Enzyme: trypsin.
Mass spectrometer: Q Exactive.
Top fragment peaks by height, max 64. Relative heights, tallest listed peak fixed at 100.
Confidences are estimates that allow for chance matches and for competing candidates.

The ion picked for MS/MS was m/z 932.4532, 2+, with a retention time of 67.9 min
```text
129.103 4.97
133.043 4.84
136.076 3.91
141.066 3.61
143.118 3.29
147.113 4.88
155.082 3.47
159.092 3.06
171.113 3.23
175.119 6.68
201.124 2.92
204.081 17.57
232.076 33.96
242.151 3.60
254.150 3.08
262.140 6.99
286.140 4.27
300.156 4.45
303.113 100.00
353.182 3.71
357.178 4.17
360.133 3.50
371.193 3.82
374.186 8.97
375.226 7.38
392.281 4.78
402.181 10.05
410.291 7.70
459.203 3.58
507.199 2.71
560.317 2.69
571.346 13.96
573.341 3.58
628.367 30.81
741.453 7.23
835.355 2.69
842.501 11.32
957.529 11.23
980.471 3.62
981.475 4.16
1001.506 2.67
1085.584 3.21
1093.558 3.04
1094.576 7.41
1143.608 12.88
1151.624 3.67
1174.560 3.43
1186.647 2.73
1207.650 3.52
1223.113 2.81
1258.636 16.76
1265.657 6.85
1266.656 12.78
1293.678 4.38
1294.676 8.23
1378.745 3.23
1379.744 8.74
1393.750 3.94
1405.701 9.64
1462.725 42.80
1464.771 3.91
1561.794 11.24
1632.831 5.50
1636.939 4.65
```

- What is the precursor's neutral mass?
  Neutral mass = 2 × (m/z − 1.00728) = 1862.892 Da.

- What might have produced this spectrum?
  C(cam)AAVGFDWDTLGPVLDK
Estimated confidence: 0.99

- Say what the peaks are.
  - y1+, 147.113
- y2+, 262.140
- y3+, 375.226
- y5+, 571.346
- y6+, 628.367
- y7+, 741.453
- y8+, 842.501
- y9+, 957.529
- y10+, 1143.608
- y11+, 1258.636
- y12+, 1405.701
- y13+, 1462.725
- y14+, 1561.794
- y15+, 1632.831
- b2+, 232.076
- b3+, 303.113
- b4+, 402.181
- b5+, 459.203
- y1-H2O+, 129.103
- a1+, 133.043
- a2+, 204.081
- a4+, 374.186
- int AV-CO, 143.118
- int GP, 155.082
- int AV, 171.113
- int AAV, 242.151
- int GPV, 254.150
- immonium W, 159.092

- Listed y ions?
  y1, y2, y3, y5, y6, y7, y8, y9, y10, y11, y12, y13, y14 and y15.

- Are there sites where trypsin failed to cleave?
  The peptide contains none.

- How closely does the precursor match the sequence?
  The calculated m/z equals 932.4509; accordingly, the error equals +2.4 ppm.